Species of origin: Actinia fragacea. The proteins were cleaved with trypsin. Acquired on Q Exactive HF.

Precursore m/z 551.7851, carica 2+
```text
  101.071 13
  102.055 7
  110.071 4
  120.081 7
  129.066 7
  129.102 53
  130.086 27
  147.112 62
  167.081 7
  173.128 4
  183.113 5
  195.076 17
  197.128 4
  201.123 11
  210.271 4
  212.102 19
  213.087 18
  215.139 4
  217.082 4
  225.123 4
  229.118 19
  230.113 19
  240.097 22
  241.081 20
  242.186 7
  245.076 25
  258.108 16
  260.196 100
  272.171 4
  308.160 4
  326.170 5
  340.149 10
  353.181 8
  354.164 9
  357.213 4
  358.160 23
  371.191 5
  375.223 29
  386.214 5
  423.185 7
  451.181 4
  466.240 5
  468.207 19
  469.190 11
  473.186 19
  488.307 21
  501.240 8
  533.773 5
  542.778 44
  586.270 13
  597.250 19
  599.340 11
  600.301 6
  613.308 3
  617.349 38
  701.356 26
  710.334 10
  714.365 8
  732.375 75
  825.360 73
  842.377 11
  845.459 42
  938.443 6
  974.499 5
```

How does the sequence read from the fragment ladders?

The 2+ precursor ion, m/z 551.7851, has neutral mass 1101.556 Da.

Starting from water plus a proton (19.018), the y series reads from the C-terminus:
y1 147.112: +128.094 = K
y2 260.196: +113.084 = L/I
y3 375.223: +115.027 = D
y4 488.307: +113.084 = L/I
y5 617.349: +129.042 = E
y6 732.375: +115.026 = D
y7 845.459: +113.084 = L/I
y8 974.499: +129.040 = E
What is left from the last y ion to MH+: 128.06 = Q

The b-ion series, read from the N-terminus, with a start of 1.007 (one proton):
b2 258.108: +257.101 = possibly A + W, or C(+57.02) + P, or E + Q
b3 371.191: +113.083 = L/I

The peptide QELDELDLK is the match, with a theoretical mass of 1101.555 Da. The steps do not tell L from I, so the letters chosen there are not shown by the ladders.

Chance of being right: 0.99
Ions assigned:
m/z 260.196: y2
m/z 732.375: y6
m/z 825.360: b7-H2O
m/z 147.112: y1
m/z 129.102: y1-H2O
m/z 542.778: p-H2O++
m/z 845.459: y7
m/z 617.349: y5
m/z 375.223: y3
m/z 130.086: y1-NH3
m/z 245.076: int DE
m/z 358.160: int ELD
m/z 240.097: b2-H2O
m/z 488.307: y4
m/z 241.081: b2-NH3
m/z 473.186: int DELD
m/z 468.207: b4-H2O
m/z 229.118: int LD
m/z 230.113: a2
m/z 597.250: b5-H2O
m/z 258.108: b2
m/z 101.071: a1
m/z 201.123: int LD-CO
m/z 599.340: y5-H2O
m/z 469.190: b4-NH3
m/z 340.149: int ELD-H2O
m/z 710.334: b6-H2O
m/z 354.164: b3-NH3
m/z 353.181: b3-H2O
m/z 714.365: y6-H2O
m/z 242.186: y2-H2O
m/z 102.055: immonium E
m/z 938.443: b8-H2O
m/z 974.499: y8
m/z 371.191: b3
m/z 217.082: int DE-CO
m/z 357.213: y3-H2O